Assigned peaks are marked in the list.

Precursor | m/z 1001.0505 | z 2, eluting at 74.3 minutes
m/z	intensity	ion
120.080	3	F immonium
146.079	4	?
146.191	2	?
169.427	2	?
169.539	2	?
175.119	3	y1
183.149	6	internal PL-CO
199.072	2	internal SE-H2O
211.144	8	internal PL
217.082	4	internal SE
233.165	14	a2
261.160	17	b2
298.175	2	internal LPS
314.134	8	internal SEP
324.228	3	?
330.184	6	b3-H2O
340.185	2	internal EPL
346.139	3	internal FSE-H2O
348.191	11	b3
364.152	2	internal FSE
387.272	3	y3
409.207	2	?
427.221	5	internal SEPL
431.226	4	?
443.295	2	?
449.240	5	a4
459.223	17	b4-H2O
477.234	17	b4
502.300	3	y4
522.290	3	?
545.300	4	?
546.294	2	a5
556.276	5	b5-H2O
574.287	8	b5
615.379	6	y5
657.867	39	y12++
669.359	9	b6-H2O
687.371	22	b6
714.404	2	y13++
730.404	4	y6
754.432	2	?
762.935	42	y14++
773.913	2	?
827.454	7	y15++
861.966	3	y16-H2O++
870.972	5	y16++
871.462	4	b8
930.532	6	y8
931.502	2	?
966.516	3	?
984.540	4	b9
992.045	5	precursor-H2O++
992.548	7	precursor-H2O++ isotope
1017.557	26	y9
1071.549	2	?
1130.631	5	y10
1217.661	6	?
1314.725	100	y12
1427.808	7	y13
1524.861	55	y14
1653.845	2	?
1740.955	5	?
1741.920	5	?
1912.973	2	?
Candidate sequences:
  LFSEPLPSISSLDLDVLR - 99%
Molecular formula: C91H149N21O29 | Theoretical neutral mass: 2000.0830 Da | Intensity explained: 90% | Cleavages seen: 13 of 17 | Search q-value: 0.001 | Source protein: Pre-mRNA-splicing factor sap114 (sap114, O13900) | Residues: 132-149 | Order not shown by the fragments: L1-F2, P7-S8, S11-L12, V16-L17

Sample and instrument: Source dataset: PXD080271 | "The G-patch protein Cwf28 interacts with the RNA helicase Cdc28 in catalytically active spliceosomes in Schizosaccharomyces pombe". In terms of species, the sample is from Schizosaccharomyces pombe. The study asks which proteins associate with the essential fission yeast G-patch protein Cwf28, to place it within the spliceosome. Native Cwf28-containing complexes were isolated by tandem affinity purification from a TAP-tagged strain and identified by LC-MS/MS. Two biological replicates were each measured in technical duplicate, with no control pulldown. Protease for the digest: trypsin. Instrument and fragmentation method: LTQ Orbitrap Elite, HCD.